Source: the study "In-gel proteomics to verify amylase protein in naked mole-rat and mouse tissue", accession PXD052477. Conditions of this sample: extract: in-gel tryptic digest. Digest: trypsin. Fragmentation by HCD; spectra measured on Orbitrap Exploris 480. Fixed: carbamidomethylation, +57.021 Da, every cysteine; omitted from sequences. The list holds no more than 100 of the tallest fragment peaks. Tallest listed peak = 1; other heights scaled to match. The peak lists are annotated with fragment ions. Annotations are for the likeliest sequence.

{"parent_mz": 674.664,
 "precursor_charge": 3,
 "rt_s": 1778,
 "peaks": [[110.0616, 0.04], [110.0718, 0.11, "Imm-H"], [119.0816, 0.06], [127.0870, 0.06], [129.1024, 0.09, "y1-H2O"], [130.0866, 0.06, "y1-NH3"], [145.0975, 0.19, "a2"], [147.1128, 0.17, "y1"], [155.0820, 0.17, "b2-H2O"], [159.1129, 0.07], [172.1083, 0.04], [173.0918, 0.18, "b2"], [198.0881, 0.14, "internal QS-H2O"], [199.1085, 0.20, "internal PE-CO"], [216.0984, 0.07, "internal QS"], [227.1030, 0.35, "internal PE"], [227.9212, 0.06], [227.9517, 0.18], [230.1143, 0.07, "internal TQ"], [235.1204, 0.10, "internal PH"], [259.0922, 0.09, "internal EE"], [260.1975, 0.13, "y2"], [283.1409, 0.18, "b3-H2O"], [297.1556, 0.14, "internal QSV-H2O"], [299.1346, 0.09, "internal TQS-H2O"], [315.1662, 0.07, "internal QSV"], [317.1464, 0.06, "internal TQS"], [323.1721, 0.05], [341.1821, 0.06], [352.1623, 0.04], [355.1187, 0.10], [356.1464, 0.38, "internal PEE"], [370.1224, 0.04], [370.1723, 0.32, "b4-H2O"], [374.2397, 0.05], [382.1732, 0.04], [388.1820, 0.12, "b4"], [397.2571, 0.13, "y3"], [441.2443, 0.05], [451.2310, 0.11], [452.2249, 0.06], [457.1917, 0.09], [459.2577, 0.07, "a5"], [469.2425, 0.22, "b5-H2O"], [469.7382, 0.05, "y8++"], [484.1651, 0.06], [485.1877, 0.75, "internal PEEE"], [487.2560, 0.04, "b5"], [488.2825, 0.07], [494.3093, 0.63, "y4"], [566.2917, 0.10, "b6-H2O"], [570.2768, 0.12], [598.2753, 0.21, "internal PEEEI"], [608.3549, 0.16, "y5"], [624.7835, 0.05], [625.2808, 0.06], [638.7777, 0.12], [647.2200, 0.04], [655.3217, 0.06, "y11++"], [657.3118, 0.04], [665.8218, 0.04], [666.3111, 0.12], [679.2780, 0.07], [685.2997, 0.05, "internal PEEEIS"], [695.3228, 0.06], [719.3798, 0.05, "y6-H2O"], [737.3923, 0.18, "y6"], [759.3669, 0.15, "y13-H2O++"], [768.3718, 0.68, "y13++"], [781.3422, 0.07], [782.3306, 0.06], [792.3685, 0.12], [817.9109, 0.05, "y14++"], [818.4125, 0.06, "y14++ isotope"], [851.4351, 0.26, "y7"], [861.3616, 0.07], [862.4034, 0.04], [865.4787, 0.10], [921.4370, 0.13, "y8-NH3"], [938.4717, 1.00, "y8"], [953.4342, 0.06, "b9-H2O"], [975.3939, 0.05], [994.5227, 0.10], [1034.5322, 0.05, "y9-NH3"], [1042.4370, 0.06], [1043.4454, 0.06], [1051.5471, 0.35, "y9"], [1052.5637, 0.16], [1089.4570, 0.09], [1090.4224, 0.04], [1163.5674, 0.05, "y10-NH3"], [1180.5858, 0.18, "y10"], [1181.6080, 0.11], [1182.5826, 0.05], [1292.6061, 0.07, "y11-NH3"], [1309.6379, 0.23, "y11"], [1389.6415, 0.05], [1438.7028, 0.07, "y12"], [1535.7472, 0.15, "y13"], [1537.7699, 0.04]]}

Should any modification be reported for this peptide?
No modifications to list.

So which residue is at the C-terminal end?
Residue: lysine (K).

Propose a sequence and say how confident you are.
#1 ATQSVPEEEISNENPHLK - firm

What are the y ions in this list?
y1, y2, y3, y4, y5, y6, y7, y8, y9, y10, y11, y12, y13 and y14.

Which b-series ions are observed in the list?
b2, b4 and b5.